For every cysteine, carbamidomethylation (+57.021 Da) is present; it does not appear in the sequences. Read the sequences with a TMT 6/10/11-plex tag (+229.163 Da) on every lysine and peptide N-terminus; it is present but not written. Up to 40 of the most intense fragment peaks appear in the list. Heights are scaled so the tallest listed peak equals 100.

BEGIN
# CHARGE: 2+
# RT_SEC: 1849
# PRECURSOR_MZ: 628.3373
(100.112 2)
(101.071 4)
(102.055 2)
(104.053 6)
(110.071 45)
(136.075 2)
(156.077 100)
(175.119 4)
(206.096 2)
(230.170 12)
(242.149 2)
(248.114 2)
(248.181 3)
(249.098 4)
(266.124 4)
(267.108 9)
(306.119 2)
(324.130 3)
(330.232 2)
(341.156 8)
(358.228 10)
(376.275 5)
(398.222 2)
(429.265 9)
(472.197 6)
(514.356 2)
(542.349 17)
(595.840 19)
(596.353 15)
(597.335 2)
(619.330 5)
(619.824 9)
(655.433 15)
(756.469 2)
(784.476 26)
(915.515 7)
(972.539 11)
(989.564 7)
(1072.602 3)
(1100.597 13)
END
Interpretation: QALLEMGQH - 0.99
Modifications: only the fixed ones; Formula: C51[13C]4H91N14[15N]O16S; Calculated monoisotopic mass: 1254.6593 Da; Mass error: +0.6 ppm; Backbone bonds with an ion: 8 of 8; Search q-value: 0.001; Cleavage: one end was not made by the enzyme; Residues the ladder does not order: none
What each peak is:
y1	156.077
y3	341.156
y4	472.197
b1	358.228
b2	429.265
b3	542.349
b4	655.433
b5	784.476
b6	915.515
b7	972.539
b8	1100.597
y2-H2O	266.124
y2-NH3	267.108
y3-NH3	324.130
a1	330.232
a3	514.356
a8	1072.602
precursor-H2O++	619.330
precursor-NH3++	619.824
imm(Q)	101.071
imm(E)	102.055
imm(M)	104.053
imm(H)	110.071
cleaved tag	230.170

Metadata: The biological material was derived from Oceanidesulfovibrio marinus. Conditions of this sample: run type: fraction series; strain: CS1; material: cells. Digestion: trypsin. Mass spectrometer Q Exactive Plus, fragmentation HCD.